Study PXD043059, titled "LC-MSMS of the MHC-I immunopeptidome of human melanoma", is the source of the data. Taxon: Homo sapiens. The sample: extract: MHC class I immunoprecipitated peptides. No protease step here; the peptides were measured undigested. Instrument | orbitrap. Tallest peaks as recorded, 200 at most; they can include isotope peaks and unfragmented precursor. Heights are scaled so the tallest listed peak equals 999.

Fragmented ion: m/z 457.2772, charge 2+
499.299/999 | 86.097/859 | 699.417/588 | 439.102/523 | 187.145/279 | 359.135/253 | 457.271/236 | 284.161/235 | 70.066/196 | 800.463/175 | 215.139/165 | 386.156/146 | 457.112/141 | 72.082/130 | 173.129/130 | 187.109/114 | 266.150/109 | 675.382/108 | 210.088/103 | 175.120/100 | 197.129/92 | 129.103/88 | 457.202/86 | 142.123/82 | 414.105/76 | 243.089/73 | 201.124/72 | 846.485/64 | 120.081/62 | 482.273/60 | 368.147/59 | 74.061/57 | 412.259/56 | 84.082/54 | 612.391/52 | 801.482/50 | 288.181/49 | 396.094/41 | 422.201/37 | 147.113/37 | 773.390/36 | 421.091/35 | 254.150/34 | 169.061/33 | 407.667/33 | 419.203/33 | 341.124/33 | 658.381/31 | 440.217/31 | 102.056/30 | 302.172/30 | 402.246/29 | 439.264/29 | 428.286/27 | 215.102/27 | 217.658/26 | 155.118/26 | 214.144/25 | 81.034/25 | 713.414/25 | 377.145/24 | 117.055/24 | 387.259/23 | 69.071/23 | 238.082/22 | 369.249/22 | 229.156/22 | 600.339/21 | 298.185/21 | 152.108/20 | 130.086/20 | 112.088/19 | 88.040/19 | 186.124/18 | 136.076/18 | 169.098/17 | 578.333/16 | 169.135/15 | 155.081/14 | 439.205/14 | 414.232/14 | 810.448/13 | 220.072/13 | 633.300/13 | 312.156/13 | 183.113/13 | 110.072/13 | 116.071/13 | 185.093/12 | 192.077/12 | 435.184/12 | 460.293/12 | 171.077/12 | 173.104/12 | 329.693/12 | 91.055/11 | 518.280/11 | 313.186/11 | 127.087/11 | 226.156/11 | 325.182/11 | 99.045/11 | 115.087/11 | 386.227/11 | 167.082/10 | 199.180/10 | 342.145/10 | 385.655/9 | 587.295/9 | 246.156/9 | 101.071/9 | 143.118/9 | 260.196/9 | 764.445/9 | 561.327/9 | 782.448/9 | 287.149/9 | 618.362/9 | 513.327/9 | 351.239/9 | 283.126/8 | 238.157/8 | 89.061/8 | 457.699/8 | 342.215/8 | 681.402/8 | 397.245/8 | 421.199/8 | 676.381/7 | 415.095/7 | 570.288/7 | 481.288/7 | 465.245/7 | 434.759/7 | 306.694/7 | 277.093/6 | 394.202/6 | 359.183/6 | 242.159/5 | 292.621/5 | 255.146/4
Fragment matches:
y1 175.120
y2 246.156
y4 402.246
y5 499.299
y6 2+ 306.694
y7 699.417
y8 800.463
b2 215.139
b3 302.172
y5-NH3 482.273
y6-NH3 2+ 298.185
y7-H2O 681.402
y8-H2O 782.448
b2-H2O 197.129
b3-H2O 284.161
b4-H2O 397.245
a2 187.145
int. PG-CO 127.087
int. PG 155.081
int. SL-CO 173.129
int. SL-H2O 183.113
int. SL 201.124
int. PGV 254.150
immonium P 70.066
immonium V 72.082
immonium T 74.061
immonium L/I 86.097
immonium R-NH3 112.088
First choice: ITSLPGVAR
ID confidence: almost certain
Mods: none; Mass error: +0.6 ppm; Protein: Delta-aminolevulinic acid dehydratase (ALAD, P13716); Residues: 47-55; Protein's organism: Homo sapiens; Precursor neutral mass: 912.540 Da; Order not fixed by the main ion series: G6-V7